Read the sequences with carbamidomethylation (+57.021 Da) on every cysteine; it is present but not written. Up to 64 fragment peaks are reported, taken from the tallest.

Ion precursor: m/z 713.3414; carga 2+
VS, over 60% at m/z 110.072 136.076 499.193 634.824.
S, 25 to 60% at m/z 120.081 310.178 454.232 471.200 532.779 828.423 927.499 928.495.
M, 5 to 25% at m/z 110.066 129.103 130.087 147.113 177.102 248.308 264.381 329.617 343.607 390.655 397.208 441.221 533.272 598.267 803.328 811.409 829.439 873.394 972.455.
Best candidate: [Acetyl]-DFGHVQFVGSYK
Probability: 99%
PTMs: acetylation on the N-terminus
Elemental formula: C67H92N16O19
Error: -3.0 ppm
Share of listed intensity explained: 79%
Protein match: EGF-like repeat and discoidin I-like domain-containing protein 3 (EDIL3, O43854)
Organism: Homo sapiens
Observed mass: 1424.668 Da
Annotation: y1 at 147.113, y2 at 310.178, y3 at 397.208, y4 at 454.232, y7 at 828.423, y8 at 927.499, y9^2 at 532.779, y11^2 at 634.824, b4 at 499.193, b5 at 598.267, b7 at 873.394, b8 at 972.455, y1-H2O at 129.103, y1-NH3 at 130.087, a4 at 471.200, internal-FGHV at 441.221, immonium H at 110.072, immonium F at 120.081, immonium Y at 136.076

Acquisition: The sample was prepared from Homo sapiens. Proteins were cut into peptides with trypsin. The technique used to fragment the peptides was HCD.